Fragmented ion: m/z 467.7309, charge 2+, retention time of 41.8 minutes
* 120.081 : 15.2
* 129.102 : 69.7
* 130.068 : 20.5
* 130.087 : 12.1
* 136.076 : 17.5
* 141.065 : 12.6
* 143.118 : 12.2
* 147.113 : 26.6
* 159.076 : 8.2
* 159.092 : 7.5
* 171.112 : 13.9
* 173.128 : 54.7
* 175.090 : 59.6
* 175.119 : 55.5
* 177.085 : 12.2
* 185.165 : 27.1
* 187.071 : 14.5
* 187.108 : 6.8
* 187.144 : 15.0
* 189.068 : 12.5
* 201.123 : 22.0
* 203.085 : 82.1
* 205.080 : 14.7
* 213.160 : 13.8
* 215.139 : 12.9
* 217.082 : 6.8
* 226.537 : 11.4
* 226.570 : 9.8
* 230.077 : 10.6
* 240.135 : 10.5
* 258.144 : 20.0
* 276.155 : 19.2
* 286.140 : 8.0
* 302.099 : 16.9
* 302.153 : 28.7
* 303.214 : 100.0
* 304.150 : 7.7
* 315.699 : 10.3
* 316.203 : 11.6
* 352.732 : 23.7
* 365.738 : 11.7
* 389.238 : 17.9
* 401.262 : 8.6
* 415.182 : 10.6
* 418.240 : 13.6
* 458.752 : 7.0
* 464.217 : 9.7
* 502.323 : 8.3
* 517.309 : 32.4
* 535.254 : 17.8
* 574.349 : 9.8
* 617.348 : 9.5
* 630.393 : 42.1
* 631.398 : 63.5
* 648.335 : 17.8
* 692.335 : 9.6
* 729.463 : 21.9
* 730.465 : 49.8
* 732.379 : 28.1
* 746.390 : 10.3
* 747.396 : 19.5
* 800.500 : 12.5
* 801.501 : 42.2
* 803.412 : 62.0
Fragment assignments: 147.113 is y1+ +K; 276.155 is y2+ +E; 389.238 is y3+ +L; 502.323 is y4+ +I; 617.348 is y5+ +D; 746.390 is y6+ +E; 803.412 is y7+ +G; 189.068 is b2+ +MG; 129.102 is y1-H2O+; 130.087 is y1-NH3+; 258.144 is y2-H2O+
Putative peptide: MGEDILEK - highly likely
Mods: none
Calculated mass: 933.4477 Da
Explained intensity: 18%
Backbone bonds with an ion: 7 of 7
From protein: Aspartate carbamoyltransferase (Ferpe_0278, H9UA76)
Position in protein: 256-263
Organism: Fervidobacterium pennivorans

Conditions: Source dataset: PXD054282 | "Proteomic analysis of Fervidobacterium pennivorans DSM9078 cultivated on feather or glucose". Species of origin: Fervidobacterium pennivorans DSM 9078. Conditions of this sample: strain: DSM 9078; genome: CP003260. Protein cleavage by trypsin. The mass spectrometer was Orbitrap Exploris 480.